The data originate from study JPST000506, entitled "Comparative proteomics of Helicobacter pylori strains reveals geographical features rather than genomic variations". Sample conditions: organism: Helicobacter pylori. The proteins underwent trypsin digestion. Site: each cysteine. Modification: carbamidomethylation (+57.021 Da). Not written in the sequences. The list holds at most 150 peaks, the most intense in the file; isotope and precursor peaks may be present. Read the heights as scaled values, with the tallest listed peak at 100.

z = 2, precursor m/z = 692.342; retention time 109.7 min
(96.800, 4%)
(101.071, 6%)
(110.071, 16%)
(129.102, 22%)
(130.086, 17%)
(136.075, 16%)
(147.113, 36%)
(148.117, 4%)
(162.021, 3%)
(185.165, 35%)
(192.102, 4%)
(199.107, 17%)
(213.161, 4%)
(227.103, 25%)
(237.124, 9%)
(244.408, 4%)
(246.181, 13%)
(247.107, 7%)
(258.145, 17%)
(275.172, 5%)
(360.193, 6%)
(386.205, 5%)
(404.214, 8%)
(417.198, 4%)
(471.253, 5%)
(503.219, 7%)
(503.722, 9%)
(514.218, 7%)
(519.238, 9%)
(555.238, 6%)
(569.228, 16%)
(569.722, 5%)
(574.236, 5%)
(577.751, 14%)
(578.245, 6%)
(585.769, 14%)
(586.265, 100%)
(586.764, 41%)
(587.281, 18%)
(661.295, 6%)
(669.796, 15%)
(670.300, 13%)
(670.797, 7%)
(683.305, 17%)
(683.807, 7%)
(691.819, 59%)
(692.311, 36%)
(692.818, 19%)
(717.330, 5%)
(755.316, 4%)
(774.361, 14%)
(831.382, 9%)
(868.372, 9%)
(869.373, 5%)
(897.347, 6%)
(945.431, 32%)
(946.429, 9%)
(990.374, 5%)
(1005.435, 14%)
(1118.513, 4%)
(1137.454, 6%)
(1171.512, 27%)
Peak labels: 147.113 y1+ +K, 275.172 y2+ +Q, 404.214 y3+ +E, 519.238 y4+ +N[+0.9840], 717.330 y6+ +PT, 774.361 y7+ +G, 831.382 y8+ +G, 945.431 y9+ +N, 1171.512 y11+ +PE, 586.265 y11++, 213.161 b2+ +LV, 129.102 y1-H2O+, 130.086 y1-NH3+, 258.145 y2-NH3+, 386.205 y3-H2O+, 577.751 y11-NH3++, 185.165 a2+, 199.107 PT internal, 227.103 PE internal, 101.071 immonium Q, 148.117 y1+ isotope, 586.764 y11++ isotope, 946.429 y9+ isotope
Plausible peptides:
  LVPENGGPTN[+0.9840]EQK: very strong
Modified residues: deamidation on N10
Molecular formula: C58H94N16O23
Calculated monoisotopic mass: 1382.6678 Da
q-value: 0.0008
Source protein: Probable tautomerase HP_0924 (HP_0924, O25581)
Species: Helicobacter pylori
Residues whose order the peaks leave open: L1-V2, P3-E4, P8-T9